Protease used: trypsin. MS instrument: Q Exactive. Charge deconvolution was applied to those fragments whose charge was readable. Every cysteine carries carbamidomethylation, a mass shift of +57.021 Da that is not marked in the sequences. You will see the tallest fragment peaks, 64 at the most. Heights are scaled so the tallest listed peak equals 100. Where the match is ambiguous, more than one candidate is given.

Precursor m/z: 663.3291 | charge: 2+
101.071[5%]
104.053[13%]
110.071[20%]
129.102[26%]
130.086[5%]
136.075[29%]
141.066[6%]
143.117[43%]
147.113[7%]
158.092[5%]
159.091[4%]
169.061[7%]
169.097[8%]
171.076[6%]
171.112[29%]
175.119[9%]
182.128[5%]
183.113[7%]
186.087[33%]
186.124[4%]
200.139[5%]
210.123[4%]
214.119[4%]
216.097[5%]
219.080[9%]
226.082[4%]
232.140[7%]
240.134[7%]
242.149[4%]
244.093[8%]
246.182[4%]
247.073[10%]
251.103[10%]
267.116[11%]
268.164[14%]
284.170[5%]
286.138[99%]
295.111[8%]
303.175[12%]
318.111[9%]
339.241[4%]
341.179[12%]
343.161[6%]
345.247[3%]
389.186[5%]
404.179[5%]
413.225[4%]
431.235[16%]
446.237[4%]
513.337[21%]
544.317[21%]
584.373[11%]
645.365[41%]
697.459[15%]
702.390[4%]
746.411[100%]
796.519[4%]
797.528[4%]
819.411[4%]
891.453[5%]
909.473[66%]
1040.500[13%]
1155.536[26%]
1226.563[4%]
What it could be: {"VADMYTTLQAGR": "99%"}
Molecular formula: C56H92N16O19S
Calculated mass: 1324.6445 Da
Explained intensity: 64%
Cleavages seen: 10 of 11
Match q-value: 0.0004
Precursor neutral mass: 1324.644 Da
Residues whose order the peaks leave open: V1-A2
Peak annotations: Imm-Q = 101.07, Imm-M = 104.05, Imm-Y = 136.08, a2 = 143.12, y1-NH3 = 158.09, b2 = 171.11, y1 = 175.12, internal DM-CO = 219.08, y2 = 232.14, internal LQ = 242.15, internal DM = 247.07, internal MY-CO = 267.12, b3 = 286.14, internal MY = 295.11, y3 = 303.18, internal ADM = 318.11, y4-H2O = 413.23, y4 = 431.24, y8-H2O++ = 446.24, y5 = 544.32, y6 = 645.37, y7 = 746.41, y8 = 909.47, y10 = 1155.54